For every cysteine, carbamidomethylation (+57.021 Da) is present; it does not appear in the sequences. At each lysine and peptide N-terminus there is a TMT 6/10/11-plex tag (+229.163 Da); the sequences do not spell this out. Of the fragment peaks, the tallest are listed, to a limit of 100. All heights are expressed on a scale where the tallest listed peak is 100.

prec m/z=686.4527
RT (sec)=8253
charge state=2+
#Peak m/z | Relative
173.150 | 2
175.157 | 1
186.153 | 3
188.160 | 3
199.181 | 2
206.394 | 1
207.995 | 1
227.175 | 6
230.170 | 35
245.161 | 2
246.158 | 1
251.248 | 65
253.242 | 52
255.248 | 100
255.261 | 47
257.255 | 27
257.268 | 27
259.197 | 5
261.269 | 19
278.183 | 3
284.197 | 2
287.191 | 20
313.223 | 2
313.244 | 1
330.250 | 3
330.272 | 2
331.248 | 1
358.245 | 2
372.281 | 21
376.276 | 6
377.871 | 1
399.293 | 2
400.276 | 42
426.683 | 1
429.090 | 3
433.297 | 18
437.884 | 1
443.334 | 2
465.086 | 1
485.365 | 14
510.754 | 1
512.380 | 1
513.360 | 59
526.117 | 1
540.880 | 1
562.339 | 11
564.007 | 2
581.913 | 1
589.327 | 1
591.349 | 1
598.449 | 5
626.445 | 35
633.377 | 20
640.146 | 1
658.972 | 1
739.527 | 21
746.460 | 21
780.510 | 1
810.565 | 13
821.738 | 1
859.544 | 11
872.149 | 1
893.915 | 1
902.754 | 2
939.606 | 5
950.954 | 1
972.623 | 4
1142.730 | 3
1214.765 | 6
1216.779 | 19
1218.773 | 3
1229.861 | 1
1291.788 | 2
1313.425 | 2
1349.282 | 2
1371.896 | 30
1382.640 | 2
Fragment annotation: 376.276: y1+ +K, 433.297: y2+ +G, 562.339: y3+ +E, 633.377: y4+ +A, 746.460: y5+ +L, 859.544: y6+ +I, 972.623: y7+ +L, 287.191: b1+ +G, 400.276: b2+ +L, 513.360: b3+ +L, 626.445: b4+ +I, 739.527: b5+ +L, 810.565: b6+ +A, 939.606: b7+ +E, 259.197: a1+, 372.281: a2+, 485.365: a3+, 598.449: a4+, 1371.896: prec+, 230.170: whole tag
Potential peptides:
1. GLLILAEGK	0.99
Modifications: only the fixed ones
Chemical formula: C58[13C]8H116N12[15N]2O16
Calculated mass: 1370.8903 Da
Explained intensity: 47%
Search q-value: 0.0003

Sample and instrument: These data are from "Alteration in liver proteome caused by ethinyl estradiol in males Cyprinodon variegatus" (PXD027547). Source organism: Cyprinodon variegatus. The sample: run type: fraction series; material: liver; sex: male; TMT mix: 5 ethinyl estradiol 100 ng/L pools and 5 solvent control (DMSO) pools; time: 7 days exposure. Proteolytic enzyme: trypsin. Acquired on LTQ Orbitrap Elite.